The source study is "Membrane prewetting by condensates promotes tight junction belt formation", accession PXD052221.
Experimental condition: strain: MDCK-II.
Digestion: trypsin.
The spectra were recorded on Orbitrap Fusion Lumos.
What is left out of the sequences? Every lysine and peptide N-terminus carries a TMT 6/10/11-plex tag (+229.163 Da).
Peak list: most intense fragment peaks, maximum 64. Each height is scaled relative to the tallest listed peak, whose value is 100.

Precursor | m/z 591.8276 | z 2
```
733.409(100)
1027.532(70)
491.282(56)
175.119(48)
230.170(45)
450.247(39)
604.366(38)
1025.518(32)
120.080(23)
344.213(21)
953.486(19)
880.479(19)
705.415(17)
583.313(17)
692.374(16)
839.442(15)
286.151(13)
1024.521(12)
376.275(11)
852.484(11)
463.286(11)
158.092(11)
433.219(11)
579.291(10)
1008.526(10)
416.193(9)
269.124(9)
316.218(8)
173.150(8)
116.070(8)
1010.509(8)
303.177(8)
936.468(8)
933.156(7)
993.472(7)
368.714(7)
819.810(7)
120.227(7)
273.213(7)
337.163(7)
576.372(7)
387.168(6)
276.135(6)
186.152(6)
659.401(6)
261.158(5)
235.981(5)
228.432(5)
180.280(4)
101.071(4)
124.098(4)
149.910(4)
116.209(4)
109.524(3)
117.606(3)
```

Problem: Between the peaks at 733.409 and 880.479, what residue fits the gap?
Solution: The observed gap, 147.070, agrees with the residue mass of phenylalanine (F), 147.068.

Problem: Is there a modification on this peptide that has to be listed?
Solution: Negative.

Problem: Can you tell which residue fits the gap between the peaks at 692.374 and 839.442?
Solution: Observed 147.068, residue mass 147.068, matched to phenylalanine (F).

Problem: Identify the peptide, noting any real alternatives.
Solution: NFLEFQR 0.99

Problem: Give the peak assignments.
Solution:
- 175.119: y(1)
- 303.177: y(2)
- 450.247: y(3)
- 579.291: y(4)
- 692.374: y(5)
- 839.442: y(6)
- 344.213: b(1)
- 491.282: b(2)
- 604.366: b(3)
- 733.409: b(4)
- 880.479: b(5)
- 1008.526: b(6)
- 158.092: y(1)-17
- 286.151: y(2)-17
- 433.219: y(3)-17
- 316.218: a(1)
- 463.286: a(2)
- 576.372: a(3)
- 705.415: a(4)
- 852.484: a(5)
- 583.313: precursor-17^2+
- 261.158: internal FL
- 276.135: internal FQ
- 101.071: Imm-Q
- 120.080: Imm-F
- 230.170: tag ion